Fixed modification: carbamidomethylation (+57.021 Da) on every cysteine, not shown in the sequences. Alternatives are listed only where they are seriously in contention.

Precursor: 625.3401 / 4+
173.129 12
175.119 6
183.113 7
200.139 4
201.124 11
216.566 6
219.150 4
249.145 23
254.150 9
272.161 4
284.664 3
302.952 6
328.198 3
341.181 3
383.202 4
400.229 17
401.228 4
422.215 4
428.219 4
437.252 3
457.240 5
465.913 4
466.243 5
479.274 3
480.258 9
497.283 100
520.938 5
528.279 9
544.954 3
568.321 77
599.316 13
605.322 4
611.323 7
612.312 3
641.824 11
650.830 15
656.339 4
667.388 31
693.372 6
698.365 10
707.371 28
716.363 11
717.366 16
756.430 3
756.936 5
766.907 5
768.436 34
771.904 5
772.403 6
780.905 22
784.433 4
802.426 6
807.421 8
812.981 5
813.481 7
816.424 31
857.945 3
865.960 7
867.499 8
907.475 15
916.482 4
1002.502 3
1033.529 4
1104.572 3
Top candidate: GAAKEAAGKSSGPTSLFAVTVAPPGAR
Posterior probability: 99%
Modified residues: none; Elemental formula: C109H180N32O35; Monoisotopic mass: 2497.3289 Da; Share of listed intensity explained: 81%; From protein: Heterogeneous nuclear ribonucleoprotein U (HNRNPU, Q00839); Protein's organism: Homo sapiens
Annotated peaks: SL-CO internal at 173.13, y1 at 175.12, SL-H2O internal at 183.11, AK internal at 200.14, SL internal at 201.12, y5(2+) at 249.15, AVT-H2O internal at 254.15, AVT internal at 272.16, y6(2+) at 284.66, b4 at 328.20, y4-NH3 at 383.20, y4 at 400.23, b5 at 457.24, y5-NH3 at 480.26, y5 at 497.28, b17(3+) at 520.94, b6 at 528.28, y6 at 568.32, b7 at 599.32, b20(3+) at 611.32, b15-H2O(2+) at 641.82, b15(2+) at 650.83, b8 at 656.34, y7 at 667.39, b16-H2O(2+) at 698.37, b16(2+) at 707.37, y8 at 768.44, b17-H2O(2+) at 771.90, b17-H2O(2+) isotope at 772.40, b17(2+) at 780.91, b9 at 784.43, b18-H2O(2+) at 807.42, b18(2+) at 816.42, b19(2+) at 865.96, y9 at 867.50, b20-H2O(2+) at 907.48, b20(2+) at 916.48

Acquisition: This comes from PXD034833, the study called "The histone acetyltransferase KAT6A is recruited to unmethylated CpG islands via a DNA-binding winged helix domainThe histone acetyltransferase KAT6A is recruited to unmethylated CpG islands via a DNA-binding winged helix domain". The specimen is from Homo sapiens. Sample conditions: strain: HEK293; material: cells; extract: FLAG immunoprecipitation. For digestion, trypsin was used. Measured on Q Exactive HF (HCD).